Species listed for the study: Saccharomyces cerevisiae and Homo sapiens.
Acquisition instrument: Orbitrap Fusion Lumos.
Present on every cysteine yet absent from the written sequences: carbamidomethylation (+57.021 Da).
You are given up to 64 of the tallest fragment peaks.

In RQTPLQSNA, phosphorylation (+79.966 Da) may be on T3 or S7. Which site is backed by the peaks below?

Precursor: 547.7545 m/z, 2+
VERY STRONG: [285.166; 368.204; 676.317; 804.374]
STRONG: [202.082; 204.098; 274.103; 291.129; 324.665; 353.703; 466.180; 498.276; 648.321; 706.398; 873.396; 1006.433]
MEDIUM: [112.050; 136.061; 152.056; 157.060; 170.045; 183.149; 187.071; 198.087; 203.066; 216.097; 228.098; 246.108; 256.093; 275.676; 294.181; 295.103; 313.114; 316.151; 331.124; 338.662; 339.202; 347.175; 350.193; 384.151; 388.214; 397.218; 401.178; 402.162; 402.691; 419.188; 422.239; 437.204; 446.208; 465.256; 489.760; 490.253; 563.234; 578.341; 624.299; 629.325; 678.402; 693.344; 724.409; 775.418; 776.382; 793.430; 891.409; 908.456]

The modification resides on T3; written in full, RQT[Phospho]PLQSNA. What is seen for b3+ at 466.180, b5+ at 676.317 and b6+ at 804.374 fits T3 and does not fit S7.

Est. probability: 99%
Labelled peaks: 676.317 b5+ | 804.374 b6+ | 368.204 b3-H3PO4+ | 285.166 b2+ | 466.180 b3+ | 706.398 b6-H3PO4+ | 202.082 SN internal | 648.321 a5+ | 873.396 b7-H2O+ | 274.103 y3-NH3+ | 204.098 y2+ | 291.129 y3+ | 353.703 b6-H3PO4++ | 187.071 y2-NH3+ | 402.691 b6++ | 578.341 b5-H3PO4+ | 338.662 b5++ | 563.234 b4+ | 793.430 b7-H3PO4+ | 465.256 b4-H3PO4+ | 891.409 b7+ | 401.178 y4-H2O+ | 446.208 b7++ | 339.202 PLQ internal | 402.162 y4-NH3+ | 776.382 a6+ | 419.188 y4+ | 216.097 QS internal | 397.218 b7-H3PO4++ | 437.204 b7-H2O++ | 198.087 QS-H2O internal | 629.325 y6+